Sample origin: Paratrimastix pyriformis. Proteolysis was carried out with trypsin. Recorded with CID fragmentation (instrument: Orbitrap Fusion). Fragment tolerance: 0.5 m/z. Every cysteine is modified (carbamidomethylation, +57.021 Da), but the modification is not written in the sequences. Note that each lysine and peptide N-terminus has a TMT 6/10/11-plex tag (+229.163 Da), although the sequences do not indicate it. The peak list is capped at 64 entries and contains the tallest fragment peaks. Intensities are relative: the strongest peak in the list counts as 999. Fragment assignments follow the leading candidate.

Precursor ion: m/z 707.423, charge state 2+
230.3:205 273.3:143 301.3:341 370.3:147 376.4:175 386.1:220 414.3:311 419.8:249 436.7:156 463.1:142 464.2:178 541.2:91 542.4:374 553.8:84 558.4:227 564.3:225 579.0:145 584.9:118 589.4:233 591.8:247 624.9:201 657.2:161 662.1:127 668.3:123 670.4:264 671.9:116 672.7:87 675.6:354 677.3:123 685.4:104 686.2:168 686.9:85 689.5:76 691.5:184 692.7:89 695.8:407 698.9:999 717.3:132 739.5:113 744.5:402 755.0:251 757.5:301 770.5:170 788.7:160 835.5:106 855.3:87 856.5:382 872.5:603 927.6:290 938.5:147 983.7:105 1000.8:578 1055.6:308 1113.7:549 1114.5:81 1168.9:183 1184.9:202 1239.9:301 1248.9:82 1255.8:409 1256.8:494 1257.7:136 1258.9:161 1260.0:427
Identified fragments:
m/z 558.4: y(5)
m/z 744.5: y(7)
m/z 872.5: y(8)
m/z 436.7: y(8)++
m/z 1000.8: y(9)
m/z 1113.7: y(10)
m/z 301.3: b(1)
m/z 414.3: b(2)
m/z 542.4: b(3)
m/z 670.4: b(4)
m/z 757.5: b(5)
m/z 856.5: b(6)
m/z 927.6: b(7)
m/z 1055.6: b(8)
m/z 1168.9: b(9)
m/z 1239.9: b(10)
m/z 739.5: b(5)-H2O
m/z 273.3: a(1)
m/z 698.9: precursor-H2O++
ID: ALQQSVAQLAR (secure)
Molecular formula: C58[13C]4H109N18[15N]O18
Calculated mass: 1412.8303 Da
Intensity explained: 46%
Cleavages seen: 10 of 10
Protein: Phospholipase D (PAPYR_1545, A0ABQ8URV9)
Protein positions: 336-346
Species: Paratrimastix pyriformis
Neutral mass: 1412.831 Da
Order taken from the database: none